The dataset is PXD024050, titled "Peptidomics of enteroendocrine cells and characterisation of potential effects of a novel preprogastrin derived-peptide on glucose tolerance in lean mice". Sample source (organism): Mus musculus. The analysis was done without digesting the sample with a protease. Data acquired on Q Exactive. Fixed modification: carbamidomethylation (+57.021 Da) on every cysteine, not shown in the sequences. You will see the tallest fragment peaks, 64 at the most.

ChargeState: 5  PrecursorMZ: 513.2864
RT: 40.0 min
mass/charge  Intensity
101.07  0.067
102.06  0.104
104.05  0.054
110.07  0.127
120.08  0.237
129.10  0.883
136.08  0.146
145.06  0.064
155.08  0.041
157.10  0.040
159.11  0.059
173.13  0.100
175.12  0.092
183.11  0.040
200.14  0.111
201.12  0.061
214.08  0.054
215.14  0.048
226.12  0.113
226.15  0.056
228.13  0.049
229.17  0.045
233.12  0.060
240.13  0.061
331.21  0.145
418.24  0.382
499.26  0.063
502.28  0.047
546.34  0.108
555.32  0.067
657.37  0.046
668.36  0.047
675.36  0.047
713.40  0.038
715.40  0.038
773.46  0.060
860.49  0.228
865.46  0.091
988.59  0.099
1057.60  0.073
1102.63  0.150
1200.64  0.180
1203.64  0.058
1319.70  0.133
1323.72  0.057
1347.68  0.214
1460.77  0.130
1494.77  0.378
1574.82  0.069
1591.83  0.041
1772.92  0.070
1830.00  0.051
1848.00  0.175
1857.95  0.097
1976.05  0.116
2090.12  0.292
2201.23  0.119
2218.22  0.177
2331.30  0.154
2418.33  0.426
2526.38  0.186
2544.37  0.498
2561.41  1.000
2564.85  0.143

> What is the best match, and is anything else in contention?
#1 GSSLKIEERAEFLNKSVQKSGVR (prob. 0.99)

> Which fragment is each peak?
- imm(E), 102.06
- imm(F), 120.08
- int. GV-CO, 129.10
- b2, 145.06
- int. GV, 157.10
- int. SL-CO, 173.13
- y1, 175.12
- int. SL-H2O, 183.11
- int. SL, 201.12
- b3-H2O, 214.08
- b5-H2O++, 228.13
- y3, 331.21
- y4, 418.24
- y5, 546.34
- y6-NH3, 657.37
- b7, 715.40
- y7, 773.46
- y8, 860.49
- y9, 988.59
- y10, 1102.63
- b11, 1200.64
- a12, 1319.70
- b12, 1347.68
- b13, 1460.77
- b14, 1574.82
- b16-NH3, 1772.92
- y16-H2O, 1830.00
- y16, 1848.00
- y18, 2090.12
- y19-NH3, 2201.23
- y19, 2218.22
- y20, 2331.30
- y21, 2418.33

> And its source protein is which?
Caldesmon 1 (Cald1, E9QA15), residues 617 to 639.